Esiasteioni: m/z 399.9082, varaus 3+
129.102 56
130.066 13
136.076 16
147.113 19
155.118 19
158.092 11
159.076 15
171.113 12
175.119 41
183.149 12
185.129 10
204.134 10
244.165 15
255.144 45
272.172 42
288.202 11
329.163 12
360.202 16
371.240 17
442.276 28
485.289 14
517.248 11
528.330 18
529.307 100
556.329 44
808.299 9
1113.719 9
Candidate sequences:
1. KVWAAISAVPR (0.99)
Elemental formula: C56H92N16O13
Monoisotopic mass: 1196.7030 Da
Error: -0.2 ppm
Matched intensity: 65%
Bond coverage: 7 of 10
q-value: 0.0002
From protein: Methylated-DNA (Protein)-cysteine S-methyltransferase (ogt1, Q1LR20)
Location: 77-87
Species: Cupriavidus metallidurans
Precursor neutral mass: 1196.703 Da
Fragment annotation: 175.119 (y1 +R); 272.172 (y2 +P); 371.240 (y3 +V); 442.276 (y4 +A); 529.307 (y5 +S); 485.289 (b4); 556.329 (b5 +A); 158.092 (y1-17); 255.144 (y2-17); 528.330 (a5); 159.076 (SA internal); 171.113 (AV internal); 185.129 (AI internal); 329.163 (WAA internal)

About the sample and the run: The sample comes from Cupriavidus metallidurans CH34. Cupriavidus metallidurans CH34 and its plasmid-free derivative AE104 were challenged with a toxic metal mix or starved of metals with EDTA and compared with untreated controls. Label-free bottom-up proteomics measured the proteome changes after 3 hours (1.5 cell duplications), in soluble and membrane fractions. Conditions of this sample: medium: Tris-buffered mineral salt medium with sodium gluconate. The sample was digested using trypsin. Fragment spectra were generated by HCD and measured on Orbitrap Exploris 480.